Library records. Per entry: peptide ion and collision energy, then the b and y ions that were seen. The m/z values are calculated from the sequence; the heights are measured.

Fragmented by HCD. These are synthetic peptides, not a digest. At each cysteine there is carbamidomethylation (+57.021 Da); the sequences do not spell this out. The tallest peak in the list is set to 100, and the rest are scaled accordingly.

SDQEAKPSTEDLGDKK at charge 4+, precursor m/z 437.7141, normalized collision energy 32
138.108	10	y2^2
147.113	22	y1
203.066	50	b2
224.132	6	y4^2
275.208	77	y2
280.674	39	y5^2
331.125	10	b3
338.187	6	y6^2
363.852	9	y10^3
390.235	11	y3
402.709	3	y7^2
406.551	2	y11^3
422.196	2	b8^2
430.230	5	y12^3
447.256	100	y4
453.232	6	y8^2
460.167	10	b4
472.720	1	b9^2
473.244	1	y13^3
496.748	8	y9^2
531.205	14	b5
545.275	61	y10^2
554.272	1	y15^3
560.340	40	y5
609.322	9	y11^2
644.841	5	y12^2
659.299	4	b6
675.367	40	y6
709.362	7	y13^2
756.352	2	b7
804.410	15	y7
843.384	2	b8
905.457	10	y8
944.432	4	b9
992.490	14	y9
1089.542	20	y10

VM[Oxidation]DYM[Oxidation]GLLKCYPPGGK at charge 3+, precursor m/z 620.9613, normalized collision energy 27
147.113	12	y1
204.134	5	y2
228.134	3	y5^2
247.111	13	b2
261.156	3	y3
358.208	7	y4
362.138	6	b3
389.681	3	y7^2
453.729	7	y8^2
455.261	26	y5
510.271	6	y9^2
595.324	7	y11^2
618.325	8	y6
622.280	2	b10^2
668.841	11	y12^2
729.258	2	b6
750.373	19	y13^2
778.355	14	y7
800.864	3	b13^2
807.886	100	y14^2
842.342	2	b7
881.404	50	y15^2
906.450	7	y8
955.426	2	b8
1019.534	5	y9

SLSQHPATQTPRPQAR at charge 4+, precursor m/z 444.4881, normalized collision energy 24
175.119	1	y1
201.123	8	b2
288.155	1	b3
362.714	1	y6^2
408.227	6	y11^3
413.238	1	y7^2
453.913	11	y12^3
471.267	1	y4
477.267	1	y8^2
496.599	1	y13^3
525.610	100	y14^3
527.791	2	y9^2
534.278	1	b15^3
553.273	1	b5
563.304	8	y15^3
563.310	8	y10^2
611.836	30	y11^2
680.366	7	y12^2

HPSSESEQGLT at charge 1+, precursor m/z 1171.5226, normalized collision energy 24
235.119	16	b2
409.183	3	b4
418.230	10	y4
538.226	9	b5
625.258	6	b6
754.300	18	b7
850.379	5	y8
882.359	19	b8
937.411	69	y9
939.380	6	b9
1034.464	100	y10
1052.464	67	b10

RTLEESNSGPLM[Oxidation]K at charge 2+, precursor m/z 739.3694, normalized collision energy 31
147.113	26	y1
258.156	3	b2
294.148	53	y2
371.240	5	b3
407.232	2	y3
487.731	9	b9^2
500.283	20	b4
504.285	19	y4
536.257	31	b10^2
561.307	13	y5
592.799	13	b11^2
629.325	26	b5
648.339	10	y6
666.317	14	b12^2
716.357	9	b6
762.381	2	y7
830.400	24	b7
849.413	8	y8
917.432	26	b8
974.454	100	b9
978.456	7	y9
1071.506	3	b10
1184.591	75	b11
1321.630	3	y12
1331.626	15	b12

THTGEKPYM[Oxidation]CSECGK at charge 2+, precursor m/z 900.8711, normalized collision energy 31
147.113	5	y1
204.134	10	y2
239.114	100	b2
340.162	27	b3
364.165	35	y3
397.183	5	b4
493.208	8	y4
526.226	29	b5
580.240	8	y5
654.321	41	b6
719.292	6	b12^2
740.270	13	y6
781.818	39	y13^2
799.308	8	b13^2
827.818	5	b14^2
850.347	13	y14^2
887.306	11	y7
914.437	9	b8
1061.472	7	b9
1147.422	67	y9
1275.517	16	y10
1437.577	8	b12
1461.581	17	y12
1562.628	31	y13

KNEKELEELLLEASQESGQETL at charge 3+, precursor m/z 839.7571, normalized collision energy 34
132.102	60	y1
233.150	100	y2
315.166	4	b5^2
362.192	8	y3
371.708	3	b6^2
372.188	39	b3
436.230	8	b7^2
500.283	16	b4
500.751	24	b8^2
547.272	2	y5
557.293	76	b9^2
613.835	58	b10^2
629.325	19	b5
634.304	4	y6
670.377	20	b11^2
734.898	18	b12^2
742.409	27	b6
763.347	4	y7
770.417	12	b13^2
813.933	7	b14^2
871.452	23	b7
877.962	6	b15^2
942.483	9	b16^2
1000.495	23	b8
1078.540	4	b19^2
1113.579	34	b9
1143.061	4	b20^2
1226.663	25	b10
1339.747	8	b11

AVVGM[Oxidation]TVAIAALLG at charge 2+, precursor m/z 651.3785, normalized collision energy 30
171.113	29	b2
189.123	97	y2
270.181	11	b3
327.203	10	b4
575.286	13	b6
674.354	13	b7
745.391	61	b8
858.475	57	b9
929.512	85	b10
1000.550	100	b11

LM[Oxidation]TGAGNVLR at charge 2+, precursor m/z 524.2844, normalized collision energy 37
175.119	22	y1
261.127	21	b2
288.203	7	y2
315.190	1	y6^2
343.701	1	y7^2
362.174	2	b3
387.271	5	y3
419.196	1	b4
467.742	1	y9^2
501.314	5	y4
558.336	27	y5
629.373	16	y6
686.394	52	y7
787.442	100	y8
934.477	2	y9